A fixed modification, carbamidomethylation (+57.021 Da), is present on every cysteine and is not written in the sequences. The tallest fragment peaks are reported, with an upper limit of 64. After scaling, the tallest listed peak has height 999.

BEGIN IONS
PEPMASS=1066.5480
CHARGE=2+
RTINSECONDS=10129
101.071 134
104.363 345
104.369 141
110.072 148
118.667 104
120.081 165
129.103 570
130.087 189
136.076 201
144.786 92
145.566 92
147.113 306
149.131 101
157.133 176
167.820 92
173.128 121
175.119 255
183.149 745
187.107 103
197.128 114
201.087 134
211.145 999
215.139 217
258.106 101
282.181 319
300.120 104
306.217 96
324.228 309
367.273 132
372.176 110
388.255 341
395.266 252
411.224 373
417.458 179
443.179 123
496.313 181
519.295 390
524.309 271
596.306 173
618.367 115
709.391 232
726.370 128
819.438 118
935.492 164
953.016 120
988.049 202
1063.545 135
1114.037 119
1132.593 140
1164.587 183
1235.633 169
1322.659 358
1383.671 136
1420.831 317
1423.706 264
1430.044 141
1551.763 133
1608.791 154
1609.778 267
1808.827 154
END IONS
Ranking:
* LPIAEGQTSATQSETVMGALK: secure, 99%
Chemical formula: C90H154N24O33S | Precursor mass error: -0.8 ppm | Share of listed intensity explained: 62% | Bonds covered: 15 of 20 | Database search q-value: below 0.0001 | Protein match: Protein-export membrane protein SecF (secF, A0ABR4R9M4) | Protein positions: 91-111 | Protein's organism: Bordetella bronchiseptica
Peak assignments: 147.113 (y(1)) | 388.255 (y(4)) | 519.295 (y(5)) | 618.367 (y(6)) | 935.492 (y(9)) | 1063.545 (y(10)) | 1164.587 (y(11)) | 1235.633 (y(12)) | 1322.659 (y(13)) | 1423.706 (y(14)) | 1551.763 (y(15)) | 1608.791 (y(16)) | 211.145 (b(2)) | 324.228 (b(3)) | 395.266 (b(4)) | 524.309 (b(5)) | 709.391 (b(7)) | 129.103 (y(1)-H2O) | 130.087 (y(1)-NH3) | 306.217 (b(3)-H2O) | 183.149 (a(2)) | 367.273 (a(4)) | 496.313 (a(5)) | 201.087 (int. AE) | 258.106 (int. AEG) | 282.181 (int. PIA) | 411.224 (int. PIAE) | 596.306 (int. PIAEGQ) | 101.071 (immonium Q)

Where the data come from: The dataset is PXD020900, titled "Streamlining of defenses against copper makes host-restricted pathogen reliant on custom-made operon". Material from Bordetella bronchiseptica was analysed. The proteins had been digested by trypsin. The instrument in this experiment was Q Exactive.